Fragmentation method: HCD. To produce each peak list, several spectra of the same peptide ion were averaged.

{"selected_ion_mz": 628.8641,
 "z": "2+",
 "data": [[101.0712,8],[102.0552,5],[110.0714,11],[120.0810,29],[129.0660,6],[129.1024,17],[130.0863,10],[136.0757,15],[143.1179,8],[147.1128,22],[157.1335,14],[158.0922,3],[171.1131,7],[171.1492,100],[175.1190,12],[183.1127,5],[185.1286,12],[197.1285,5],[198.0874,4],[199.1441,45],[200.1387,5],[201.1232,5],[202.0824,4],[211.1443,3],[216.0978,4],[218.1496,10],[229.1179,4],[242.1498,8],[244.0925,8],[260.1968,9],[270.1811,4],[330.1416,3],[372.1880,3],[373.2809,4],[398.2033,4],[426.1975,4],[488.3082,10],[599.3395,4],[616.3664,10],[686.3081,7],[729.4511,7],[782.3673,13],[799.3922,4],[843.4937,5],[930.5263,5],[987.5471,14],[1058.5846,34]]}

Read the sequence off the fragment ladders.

Neutral precursor mass: 1255.714 Da, from m/z 628.8641 at charge 2+.

y ladder (C-terminus first), start = water + proton (19.018):
y1 147.1128: +128.0950 = K
y2 260.1968: +113.0840 = L/I
y3 373.2809: +113.0841 = L/I
y4 488.3082: +115.0273 = D
y5 616.3664: +128.0582 = Q
y6 729.4511: +113.0847 = L/I
y7 843.4937: +114.0426 = N
y8 930.5263: +87.0326 = S
y9 987.5471: +57.0208 = G
y10 1058.5846: +71.0375 = A
End of the y ladder to MH+: 198.14 = possibly V + V

b series read N-terminus first; origin at a proton (1.007):
b2 199.1441: +198.1368 = possibly V + V
b3 270.1811: +71.0370 = A

These steps get as far as [gap 198.1368]AGSNLQDLLK, leaving the gaps open. L = Leu or Ile.

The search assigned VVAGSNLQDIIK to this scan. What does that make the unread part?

198.1368 Da is VV, whose residues add up to 198.137.
The whole peptide comes to 1255.714 Da, against 1255.714 measured.

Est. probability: 0.99
What each peak is:
147.1128,y1
260.1968,y2
373.2809,y3
488.3082,y4
616.3664,y5
729.4511,y6
843.4937,y7
930.5263,y8
987.5471,y9
1058.5846,y10
199.1441,b2
270.1811,b3
129.1024,y1-H2O
130.0863,y1-NH3
599.3395,y5-NH3
171.1492,a2
129.0660,internal AG
143.1179,internal VA-CO
171.1131,internal VA
198.0874,internal AGS-H2O
201.1232,internal DI-CO
202.0824,internal SN
216.0978,internal AGS
229.1179,internal DI
242.1498,internal LQ
244.0925,internal QD
330.1416,internal AGSN
372.1880,internal GSNL
101.0712,immonium Q